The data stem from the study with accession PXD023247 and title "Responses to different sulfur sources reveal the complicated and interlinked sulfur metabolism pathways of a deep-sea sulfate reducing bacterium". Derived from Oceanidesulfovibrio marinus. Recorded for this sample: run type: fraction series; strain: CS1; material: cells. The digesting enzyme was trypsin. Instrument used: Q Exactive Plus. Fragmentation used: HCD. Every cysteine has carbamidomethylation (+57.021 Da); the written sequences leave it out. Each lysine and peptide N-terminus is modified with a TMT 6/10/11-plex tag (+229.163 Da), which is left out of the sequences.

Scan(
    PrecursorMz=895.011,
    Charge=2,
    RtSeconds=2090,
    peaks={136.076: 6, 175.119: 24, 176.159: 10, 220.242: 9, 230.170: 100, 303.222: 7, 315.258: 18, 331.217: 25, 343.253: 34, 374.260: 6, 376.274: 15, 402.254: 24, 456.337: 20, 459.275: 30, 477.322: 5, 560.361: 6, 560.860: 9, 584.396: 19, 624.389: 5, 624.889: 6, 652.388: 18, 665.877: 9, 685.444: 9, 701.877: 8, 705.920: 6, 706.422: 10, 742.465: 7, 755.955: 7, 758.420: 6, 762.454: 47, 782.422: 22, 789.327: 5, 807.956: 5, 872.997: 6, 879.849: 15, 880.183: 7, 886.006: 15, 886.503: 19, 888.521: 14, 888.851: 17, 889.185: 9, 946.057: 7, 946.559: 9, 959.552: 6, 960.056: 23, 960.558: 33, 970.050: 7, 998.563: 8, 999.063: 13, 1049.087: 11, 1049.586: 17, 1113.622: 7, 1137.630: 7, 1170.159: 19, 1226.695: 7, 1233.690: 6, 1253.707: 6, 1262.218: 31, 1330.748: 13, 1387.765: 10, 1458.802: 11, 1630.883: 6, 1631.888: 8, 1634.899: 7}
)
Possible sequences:
#1 TAGPPEILEAHGIVR (99%)
Elemental formula: C77[13C]4H134N21[15N]O23; Taxon: Oceanidesulfovibrio marinus; Measured neutral mass: 1788.007 Da
Fragment matches: 175.119 is y1; 230.170 is whole tag; 303.222 is a1; 331.217 is b1; 374.260 is a2; 402.254 is b2; 459.275 is b3; 652.388 is y6; 665.877 is y12++; 701.877 is b12++; 758.420 is b13++; 782.422 is b6; 807.956 is b14++; 886.006 is p-H2O++; 886.503 is p-NH3++; 1137.630 is b9; 1233.690 is y11; 1330.748 is y12; 1387.765 is y13; 1458.802 is y14
Another precursor seems to contribute: ILQTGPTTEVYQKPSTTK (3+), giving 376.274 is y1; 456.337 is b2; 477.322 is y2; 584.396 is b3; 685.444 is b4; 742.465 is b5; 762.454 is y5